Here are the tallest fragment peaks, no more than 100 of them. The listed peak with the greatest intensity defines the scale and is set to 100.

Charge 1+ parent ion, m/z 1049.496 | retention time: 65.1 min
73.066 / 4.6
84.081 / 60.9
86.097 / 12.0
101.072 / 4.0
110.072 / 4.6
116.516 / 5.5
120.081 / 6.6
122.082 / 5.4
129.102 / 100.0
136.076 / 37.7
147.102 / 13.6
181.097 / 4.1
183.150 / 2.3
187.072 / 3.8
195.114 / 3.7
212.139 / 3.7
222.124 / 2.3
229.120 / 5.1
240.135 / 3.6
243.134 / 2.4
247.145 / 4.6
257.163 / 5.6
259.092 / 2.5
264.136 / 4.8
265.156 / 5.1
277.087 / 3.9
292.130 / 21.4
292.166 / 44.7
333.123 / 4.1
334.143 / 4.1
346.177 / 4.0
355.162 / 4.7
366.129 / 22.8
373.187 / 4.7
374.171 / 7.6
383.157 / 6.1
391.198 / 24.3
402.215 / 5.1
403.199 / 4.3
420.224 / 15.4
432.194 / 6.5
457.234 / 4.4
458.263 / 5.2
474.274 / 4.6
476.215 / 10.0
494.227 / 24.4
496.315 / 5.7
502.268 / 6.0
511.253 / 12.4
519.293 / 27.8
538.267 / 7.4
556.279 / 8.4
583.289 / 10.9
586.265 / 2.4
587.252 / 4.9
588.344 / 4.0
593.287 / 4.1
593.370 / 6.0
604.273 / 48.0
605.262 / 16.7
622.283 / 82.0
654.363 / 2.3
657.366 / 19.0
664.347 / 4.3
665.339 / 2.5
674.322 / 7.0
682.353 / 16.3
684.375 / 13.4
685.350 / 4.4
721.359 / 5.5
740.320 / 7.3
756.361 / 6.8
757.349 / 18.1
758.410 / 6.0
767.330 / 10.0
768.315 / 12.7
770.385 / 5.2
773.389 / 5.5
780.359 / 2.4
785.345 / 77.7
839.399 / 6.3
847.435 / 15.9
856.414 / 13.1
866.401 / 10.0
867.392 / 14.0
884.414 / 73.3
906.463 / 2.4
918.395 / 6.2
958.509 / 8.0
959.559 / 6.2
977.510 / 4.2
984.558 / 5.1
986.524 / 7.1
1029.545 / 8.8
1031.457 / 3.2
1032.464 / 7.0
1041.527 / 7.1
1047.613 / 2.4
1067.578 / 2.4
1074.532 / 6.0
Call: SDYKQYVF
Posterior probability: 0.99
Modified residues: none | Calculated mass: 1048.4866 Da | Bond coverage: 6 of 7 | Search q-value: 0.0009 | Source protein: Flotillin-2 (FLOT2, Q14254) | Neutral mass: 1048.489 Da
Peak labels: 622.283 (b5) | 785.345 (b6) | 884.414 (b7) | 84.081 (immonium K-NH3) | 604.273 (b5-H2O) | 292.166 (int YK) | 136.076 (immonium Y) | 519.293 (int KQYV) | 494.227 (b4) | 391.198 (int QYV) | 366.129 (b3) | 292.130 (int QY) | 757.349 (a6) | 605.262 (b5-NH3) | 847.435 (y6) | 420.224 (int YKQ) | 867.392 (b7-NH3) | 684.375 (y5) | 768.315 (b6-NH3) | 583.289 (int YKQY) | 866.401 (b7-H2O) | 767.330 (b6-H2O) | 476.215 (b4-H2O) | 556.279 (y4) | 538.267 (y4-H2O) | 1032.464 (prec-NH3) | 120.081 (immonium F) | 257.163 (int KQ) | 265.156 (y2) | 264.136 (int QY-CO) | 247.145 (y2-H2O) | 101.072 (immonium Q)

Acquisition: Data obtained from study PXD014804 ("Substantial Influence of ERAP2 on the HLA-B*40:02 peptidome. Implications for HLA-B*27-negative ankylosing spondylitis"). organism=Homo sapiens. Sample conditions: strain: HMy2.C1R transfected with HLA-B*40:02; material: B lymphoblastoid cells; extract: HLA class I-bound peptides (W6/32 immunoaffinity, acid elution). Prep note: protease digestion skipped. For these measurements the instrument was Q Exactive and fragmentation was done by HCD.